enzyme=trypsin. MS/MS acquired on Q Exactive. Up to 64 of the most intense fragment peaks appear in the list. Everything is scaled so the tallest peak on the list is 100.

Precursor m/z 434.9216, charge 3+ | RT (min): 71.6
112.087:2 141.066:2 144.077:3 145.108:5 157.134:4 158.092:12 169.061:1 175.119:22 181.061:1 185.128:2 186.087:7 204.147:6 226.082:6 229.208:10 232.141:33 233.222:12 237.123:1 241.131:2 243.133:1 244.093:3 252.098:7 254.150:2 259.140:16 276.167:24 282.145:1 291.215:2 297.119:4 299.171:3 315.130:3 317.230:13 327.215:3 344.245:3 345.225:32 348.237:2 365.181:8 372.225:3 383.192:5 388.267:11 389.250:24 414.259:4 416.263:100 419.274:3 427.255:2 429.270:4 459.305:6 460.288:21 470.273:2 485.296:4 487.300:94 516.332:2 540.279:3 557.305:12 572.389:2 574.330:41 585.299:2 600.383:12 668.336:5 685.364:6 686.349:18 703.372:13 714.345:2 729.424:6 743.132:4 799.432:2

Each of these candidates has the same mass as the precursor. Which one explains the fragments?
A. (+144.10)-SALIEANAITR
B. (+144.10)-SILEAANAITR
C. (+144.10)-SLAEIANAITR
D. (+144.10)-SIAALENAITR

D.

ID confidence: 0.99
Ion assignments: b3 (416.26) | b4 (487.30) | y5 (574.33) | b1 (232.14) | b2 (345.23) | y2 (276.17) | y3 (389.25) | y1 (175.12) | y4 (460.29) | y6-NH3 (686.35) | y2-NH3 (259.14) | y6 (703.37) | a2 (317.23) | y1-NH3 (158.09) | y5-NH3 (557.31) | b5 (600.38) | a3 (388.27) | int NA (186.09) | a1 (204.15) | a4 (459.31) | b6 (729.42) | int EN-H2O (226.08) | y6-H2O (685.36) | cleaved tag (145.11) | int ENA-H2O (297.12) | int IA-CO (157.13) | y3-NH3 (372.23) | int NAI (299.17) | int ENA (315.13) | b2-H2O (327.22) | int EN (244.09) | a5 (572.39) | int IA (185.13) | y7-NH3 (799.43) | imm. R-NH3 (112.09) | int LE (243.13)